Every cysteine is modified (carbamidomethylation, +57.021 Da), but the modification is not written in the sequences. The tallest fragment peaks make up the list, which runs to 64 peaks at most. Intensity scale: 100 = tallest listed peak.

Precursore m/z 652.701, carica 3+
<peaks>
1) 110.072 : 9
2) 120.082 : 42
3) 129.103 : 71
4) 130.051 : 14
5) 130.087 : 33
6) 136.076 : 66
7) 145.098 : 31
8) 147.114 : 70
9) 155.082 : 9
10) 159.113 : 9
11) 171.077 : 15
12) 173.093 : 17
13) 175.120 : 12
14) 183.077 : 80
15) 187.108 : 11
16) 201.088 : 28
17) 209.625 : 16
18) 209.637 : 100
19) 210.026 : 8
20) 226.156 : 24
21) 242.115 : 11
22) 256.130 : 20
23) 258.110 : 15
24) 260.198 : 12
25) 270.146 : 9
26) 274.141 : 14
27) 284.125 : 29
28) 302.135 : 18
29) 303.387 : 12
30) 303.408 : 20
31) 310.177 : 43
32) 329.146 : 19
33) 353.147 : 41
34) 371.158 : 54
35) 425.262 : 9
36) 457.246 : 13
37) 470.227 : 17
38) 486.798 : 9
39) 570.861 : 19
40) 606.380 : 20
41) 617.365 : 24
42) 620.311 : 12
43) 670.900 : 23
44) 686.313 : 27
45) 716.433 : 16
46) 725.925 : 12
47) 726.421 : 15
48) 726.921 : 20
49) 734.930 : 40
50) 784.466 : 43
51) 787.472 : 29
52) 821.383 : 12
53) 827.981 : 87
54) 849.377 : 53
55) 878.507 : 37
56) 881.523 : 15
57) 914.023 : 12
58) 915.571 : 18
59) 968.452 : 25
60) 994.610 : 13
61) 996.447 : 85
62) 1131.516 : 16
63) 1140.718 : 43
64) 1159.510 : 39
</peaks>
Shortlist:
- (ac)-SATSVQEAPKKAVATNAIK - 0.99
Mods: acetylation on the N-terminus
Chemical formula: C84H146N24O29
Intensity explained: 56%
Bond coverage: 14 of 18
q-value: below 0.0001
Species: Drosophila melanogaster
Measured neutral mass: 1955.081 Da
Interpreted peaks: y1 147.114, y2 260.198, y6 617.365, y7 716.433, y8 787.472, y9 915.571, y11 1140.718, y11++ 570.861, y12++ 606.380, y13++ 670.900, y14++ 734.930, y15++ 784.466, y16++ 827.981, y17++ 878.507, y18++ 914.023, b1 130.051, b2 201.088, b3 302.135, y1-H2O 129.103, y1-NH3 130.087, y14-H2O++ 725.925, y14-NH3++ 726.421, b2-H2O 183.077, b3-H2O 284.125, b4-H2O 371.158, b5-H2O 470.227, a2 173.093, a3 274.141, int. SV-CO 159.113, int. SV 187.108, int. PK 226.156, int. QE 258.110, int. QEA 329.146, y14-NH3++ M+1 726.921

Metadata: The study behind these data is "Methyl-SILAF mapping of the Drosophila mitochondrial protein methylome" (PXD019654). Source organism: Drosophila melanogaster. Digested with trypsin. Method used for fragmentation: HCD.